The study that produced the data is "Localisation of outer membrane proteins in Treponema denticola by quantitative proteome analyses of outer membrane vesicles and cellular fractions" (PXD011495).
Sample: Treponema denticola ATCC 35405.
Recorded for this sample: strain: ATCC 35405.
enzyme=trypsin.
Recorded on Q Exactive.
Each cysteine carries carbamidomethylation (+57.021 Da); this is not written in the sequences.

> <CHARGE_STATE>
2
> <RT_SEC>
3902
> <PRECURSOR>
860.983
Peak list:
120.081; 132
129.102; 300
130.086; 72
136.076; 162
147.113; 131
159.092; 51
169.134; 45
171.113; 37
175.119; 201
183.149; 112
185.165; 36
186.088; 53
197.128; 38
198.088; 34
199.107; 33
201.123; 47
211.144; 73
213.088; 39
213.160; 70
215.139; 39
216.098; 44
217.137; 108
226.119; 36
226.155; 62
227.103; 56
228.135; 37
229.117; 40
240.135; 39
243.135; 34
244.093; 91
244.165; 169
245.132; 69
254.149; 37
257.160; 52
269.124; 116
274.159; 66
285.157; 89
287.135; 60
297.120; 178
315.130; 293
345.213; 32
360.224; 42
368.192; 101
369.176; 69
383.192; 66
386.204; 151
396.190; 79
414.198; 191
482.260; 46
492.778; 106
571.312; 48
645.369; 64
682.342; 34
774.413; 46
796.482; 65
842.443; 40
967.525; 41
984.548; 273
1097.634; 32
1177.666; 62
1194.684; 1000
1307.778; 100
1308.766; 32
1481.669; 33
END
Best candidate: EGGAVIPIPIENEVKR
Posterior probability: 0.99
PTMs: none; Backbone bonds with an ion: 9 of 15; Protein: DNA gyrase subunit A (gyrA, Q73QZ8); Organism: Treponema denticola; Precursor neutral mass: 1719.951 Da; Order taken from the database: E1-G3, P9-I10, N12-K15
Ions assigned:
y10 1194.684
b4 315.130
y8 984.548
y1 175.119
b5 414.198
b4-H2O 297.120
a5 386.204
internal IP-CO 183.149
y8++ 492.778
y11 1307.778
b3 244.093
internal GGAV 285.157
b5-H2O 396.190
internal IP 211.144
internal VI 213.160
y5 645.369
y10-NH3 1177.666
a4 287.135
internal GGA 186.088
internal EV-CO 201.123
y6 774.413
a3 216.098
y8-NH3 967.525
internal EV 229.117
internal IE-CO 215.139
internal GAV 228.135
internal AV 171.113
internal VI-CO 185.165
internal PIENEV 682.342
internal IE 243.135
y9 1097.634